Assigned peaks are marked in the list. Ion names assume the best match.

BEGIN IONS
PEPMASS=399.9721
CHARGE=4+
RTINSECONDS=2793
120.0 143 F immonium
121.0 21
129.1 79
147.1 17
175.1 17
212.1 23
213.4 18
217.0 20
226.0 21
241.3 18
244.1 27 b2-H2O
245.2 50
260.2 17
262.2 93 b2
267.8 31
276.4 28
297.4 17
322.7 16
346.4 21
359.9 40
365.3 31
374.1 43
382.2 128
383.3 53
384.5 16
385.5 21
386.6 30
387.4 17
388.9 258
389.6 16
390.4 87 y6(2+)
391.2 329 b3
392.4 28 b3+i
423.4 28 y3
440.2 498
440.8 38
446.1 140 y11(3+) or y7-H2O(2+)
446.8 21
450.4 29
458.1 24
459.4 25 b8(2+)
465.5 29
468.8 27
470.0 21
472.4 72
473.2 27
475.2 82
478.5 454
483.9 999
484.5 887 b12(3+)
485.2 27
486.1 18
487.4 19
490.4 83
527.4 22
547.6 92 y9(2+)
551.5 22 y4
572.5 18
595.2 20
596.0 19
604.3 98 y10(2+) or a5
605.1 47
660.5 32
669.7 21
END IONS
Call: FNEIKGEVEKYIK
Assignment confidence: confident
Modified residues: none
Molecular formula: C74H117N17O22
Error: +2.1 ppm
Explained intensity: 35%
Measured neutral mass: 1595.859 Da
Order not fixed by the main ion series: F1-N2, K5-E7, Y11-I12

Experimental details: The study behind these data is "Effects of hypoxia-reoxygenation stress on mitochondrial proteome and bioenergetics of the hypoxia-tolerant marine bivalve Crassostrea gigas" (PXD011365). Taxonomy: Magallana gigas. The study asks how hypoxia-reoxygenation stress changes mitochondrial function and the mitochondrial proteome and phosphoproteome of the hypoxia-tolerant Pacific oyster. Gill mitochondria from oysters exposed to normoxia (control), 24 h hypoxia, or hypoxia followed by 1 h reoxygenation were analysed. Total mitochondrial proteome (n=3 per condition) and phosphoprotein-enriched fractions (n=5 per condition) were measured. Sample conditions: material: gill mitochondria. Protease used: trypsin. MS2 fragmentation method: CID. Low-resolution MS/MS; allow 0.5 m/z on fragment masses.